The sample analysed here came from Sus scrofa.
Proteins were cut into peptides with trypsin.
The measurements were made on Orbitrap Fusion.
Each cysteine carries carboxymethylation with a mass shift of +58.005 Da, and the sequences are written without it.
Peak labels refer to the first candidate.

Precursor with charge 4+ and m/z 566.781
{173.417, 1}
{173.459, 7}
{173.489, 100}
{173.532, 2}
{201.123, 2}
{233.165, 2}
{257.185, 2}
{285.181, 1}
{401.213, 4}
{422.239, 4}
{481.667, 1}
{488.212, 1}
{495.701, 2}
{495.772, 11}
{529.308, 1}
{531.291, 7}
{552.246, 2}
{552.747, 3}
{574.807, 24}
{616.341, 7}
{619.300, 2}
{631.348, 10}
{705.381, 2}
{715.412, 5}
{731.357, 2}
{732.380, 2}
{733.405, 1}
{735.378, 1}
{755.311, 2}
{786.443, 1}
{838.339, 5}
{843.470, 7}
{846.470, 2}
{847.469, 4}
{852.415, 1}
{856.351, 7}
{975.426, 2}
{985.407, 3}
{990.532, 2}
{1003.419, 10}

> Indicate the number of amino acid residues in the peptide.
It contains 20 residues.

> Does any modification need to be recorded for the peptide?
No.

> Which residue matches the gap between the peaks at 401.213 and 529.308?
The residue matching the gap of 128.095 is lysine (K), residue mass 128.095.

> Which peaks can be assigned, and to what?
401.213 y3, 529.308 y4, 616.341 y5, 715.412 y6, 786.443 y7, 843.470 y8, 422.239 y8(2+), 990.532 y9, 495.772 y9(2+), 531.291 y10(2+), 574.807 y11(2+), 631.348 y12(2+), 755.311 b6, 856.351 b7, 1003.419 b8, 838.339 b7-H2O, 985.407 b8-H2O, 975.426 a8, 201.123 internal-LS

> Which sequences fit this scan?
ILHDDCTFLSAFGAVSKPER
Posterior probability: 0.99